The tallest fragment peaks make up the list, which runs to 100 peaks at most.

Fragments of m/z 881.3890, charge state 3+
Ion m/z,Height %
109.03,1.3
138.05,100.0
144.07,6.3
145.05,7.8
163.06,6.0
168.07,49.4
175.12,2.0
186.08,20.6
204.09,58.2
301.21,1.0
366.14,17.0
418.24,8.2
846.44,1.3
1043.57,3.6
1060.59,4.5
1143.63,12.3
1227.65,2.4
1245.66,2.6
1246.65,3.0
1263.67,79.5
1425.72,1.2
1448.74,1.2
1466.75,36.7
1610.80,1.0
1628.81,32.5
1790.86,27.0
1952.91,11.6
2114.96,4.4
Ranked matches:
#1 (tmt)-AIN(HexNAc3Hex6)DTAAR (fairly high)
Calculated monoisotopic mass: 2641.1426 Da | Error: +1.0 ppm | Intensity explained: 90% | Cleavages seen: 3 of 7 | From protein: Desmocollin-2 (DSC2, Q02487) | Species: Homo sapiens | Stretches of unproven order: I2-D4, T5-A7
Fragment ions: 175.12 (y1), 418.24 (y4), 301.21 (b1), 138.05 (HexNAc fragment oxonium), 144.07 (HexNAc fragment oxonium), 168.07 (HexNAc-2H2O oxonium), 186.08 (HexNAc-H2O oxonium), 204.09 (HexNAc oxonium), 366.14 (HexHexNAc oxonium), 1060.59 (Y0), 1263.67 (Y1), 1466.75 (Y2), 1628.81 (Y3), 1790.86 (Y4), 1952.91 (Y5)

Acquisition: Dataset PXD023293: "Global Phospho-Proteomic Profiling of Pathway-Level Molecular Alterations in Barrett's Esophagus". Sample species: Homo sapiens. Sample conditions: material: esophageal biopsy; multiplexed: Barrett's esophagus, paired adjacent normal and non-Barrett's control biopsies. enzyme=trypsin. Instrument = Q Exactive HF-X. Charge deconvolution was applied to those fragments whose charge was readable.